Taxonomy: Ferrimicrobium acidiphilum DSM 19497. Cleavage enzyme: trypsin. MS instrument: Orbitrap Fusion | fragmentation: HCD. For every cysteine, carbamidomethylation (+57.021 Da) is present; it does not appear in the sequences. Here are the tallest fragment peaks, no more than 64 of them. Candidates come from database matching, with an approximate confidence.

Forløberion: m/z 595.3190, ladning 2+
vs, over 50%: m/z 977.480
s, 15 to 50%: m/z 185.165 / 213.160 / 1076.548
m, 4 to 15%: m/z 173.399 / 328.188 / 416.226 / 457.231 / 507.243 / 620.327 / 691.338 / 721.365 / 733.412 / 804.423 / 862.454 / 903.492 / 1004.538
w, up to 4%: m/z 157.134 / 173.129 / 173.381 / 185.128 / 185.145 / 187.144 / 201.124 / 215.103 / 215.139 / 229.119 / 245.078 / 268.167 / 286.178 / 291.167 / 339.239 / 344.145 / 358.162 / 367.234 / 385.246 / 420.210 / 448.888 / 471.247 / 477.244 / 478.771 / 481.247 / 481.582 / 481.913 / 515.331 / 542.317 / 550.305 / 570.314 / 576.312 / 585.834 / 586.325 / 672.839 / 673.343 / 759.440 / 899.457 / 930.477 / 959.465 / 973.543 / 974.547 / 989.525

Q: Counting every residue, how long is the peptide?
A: The peptide is 11 residues long.

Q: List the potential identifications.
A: IVDELLSEGSK (confidence 99%)

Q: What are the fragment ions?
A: 977.480 = y9, 185.165 = a2, 1076.548 = y10, 213.160 = b2, 620.327 = y6, 507.243 = y5, 733.412 = y7, 862.454 = y8, 457.231 = b4, 328.188 = b3, 173.129 = int(LS-CO), 358.162 = int(DEL), 291.167 = y3, 471.247 = int(DELL), 959.465 = y9-H2O, 420.210 = y4, 570.314 = b5, 201.124 = int(LS), 245.078 = int(DE), 542.317 = a5, 344.145 = int(VDE), 215.103 = int(VD)

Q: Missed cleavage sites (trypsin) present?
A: There are none.